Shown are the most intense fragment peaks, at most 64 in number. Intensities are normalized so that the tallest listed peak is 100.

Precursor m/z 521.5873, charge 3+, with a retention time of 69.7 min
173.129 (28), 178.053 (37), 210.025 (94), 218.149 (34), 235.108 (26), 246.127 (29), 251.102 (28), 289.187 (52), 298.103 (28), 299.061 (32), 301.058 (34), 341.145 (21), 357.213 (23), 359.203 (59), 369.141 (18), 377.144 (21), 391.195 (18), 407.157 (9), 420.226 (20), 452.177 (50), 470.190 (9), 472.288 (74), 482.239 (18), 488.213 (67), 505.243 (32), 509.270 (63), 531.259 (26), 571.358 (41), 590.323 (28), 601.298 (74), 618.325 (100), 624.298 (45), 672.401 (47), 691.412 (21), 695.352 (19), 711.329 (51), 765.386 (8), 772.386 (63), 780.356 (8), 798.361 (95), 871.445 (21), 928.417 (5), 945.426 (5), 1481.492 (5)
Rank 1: KDFNLFSSDGYAAK
Probability: 0.99
Matched intensity: 45%; Bond coverage: 9 of 13; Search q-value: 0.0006; Cleavage: one end was not made by the enzyme; Residues whose order the peaks leave open: K1-F3, G10-Y11, A13-K14
Labelled peaks: 218.149 = y2+, 235.108 = FS internal, 289.187 = y3+, 377.144 = DFN internal, 391.195 = b3+, 407.157 = DGYA internal, 488.213 = b4-NH3+, 505.243 = b4+, 509.270 = y5+, 601.298 = b5-NH3+, 618.325 = b5+, 624.298 = y6+, 711.329 = y7+, 765.386 = b6+, 780.356 = y8-H2O+, 798.361 = y8+, 945.426 = y9+

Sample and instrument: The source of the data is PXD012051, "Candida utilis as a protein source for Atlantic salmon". Sample origin: Salmo salar. Plasma diluted to 40 µg protein, in-solution trypsin digestion, ZipTip C18 cleanup; nanoLC on 50 cm Acclaim PepMap C18 coupled to Q Exactive, DDA top-10 HCD, label-free MS1 quantification with MaxQuant. The sample: material: blood plasma. The sample was digested using trypsin. Tandem mass spectra were obtained on Q Exactive.